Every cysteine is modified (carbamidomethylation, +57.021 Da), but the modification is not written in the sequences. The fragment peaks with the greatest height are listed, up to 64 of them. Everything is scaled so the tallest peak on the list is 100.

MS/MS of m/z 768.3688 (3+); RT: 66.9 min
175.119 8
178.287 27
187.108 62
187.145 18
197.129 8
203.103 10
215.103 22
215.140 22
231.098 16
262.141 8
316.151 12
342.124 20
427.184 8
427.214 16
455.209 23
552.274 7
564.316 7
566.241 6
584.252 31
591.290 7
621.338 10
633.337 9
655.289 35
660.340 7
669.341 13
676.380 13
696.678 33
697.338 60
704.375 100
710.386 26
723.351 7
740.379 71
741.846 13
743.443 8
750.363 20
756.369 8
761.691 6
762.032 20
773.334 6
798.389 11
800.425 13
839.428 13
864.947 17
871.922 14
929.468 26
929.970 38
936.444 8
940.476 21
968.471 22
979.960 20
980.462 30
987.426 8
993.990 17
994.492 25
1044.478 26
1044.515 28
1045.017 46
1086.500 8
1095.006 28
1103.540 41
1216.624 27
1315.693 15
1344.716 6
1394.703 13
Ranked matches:
1. DVTEEEGNIVIYTEPTDLHK isolated at M+1	90%
Elemental formula: C100H156N24O38; Calculated mass: 2301.1012 Da; Explained intensity: 39%; Residues the ladder does not order: D1-V2, G7-I9, P15-K20
Matched peaks: [(710.386, "y6"), (839.428, "y7"), (940.476, "y8"), (1103.540, "y9"), (552.274, "y9^2+"), (1216.624, "y10"), (1315.693, "y11"), (800.425, "y14^2+"), (864.947, "y15^2+"), (929.468, "y16^2+"), (993.990, "y17^2+"), (1044.515, "y18^2+"), (696.678, "y18^3+"), (215.103, "b2"), (316.151, "b3"), (987.426, "b9"), (1086.500, "b10"), (427.184, "b4-H2O"), (187.108, "a2"), (929.970, "y16^2+ M+1"), (994.492, "y17^2+ M+1"), (1045.017, "y18^2+ M+1")]

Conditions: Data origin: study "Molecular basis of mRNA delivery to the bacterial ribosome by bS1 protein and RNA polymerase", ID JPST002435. Sample source (organism): Escherichia coli. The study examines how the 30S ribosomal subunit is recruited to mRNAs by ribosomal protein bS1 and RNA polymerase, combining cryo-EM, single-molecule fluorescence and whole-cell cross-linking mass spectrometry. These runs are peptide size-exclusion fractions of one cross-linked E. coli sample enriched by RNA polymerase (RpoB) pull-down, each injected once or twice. Recorded for this sample: fraction: peptide SEC fraction 9. The protease here was trypsin. These are HCD spectra acquired on Orbitrap Fusion Lumos.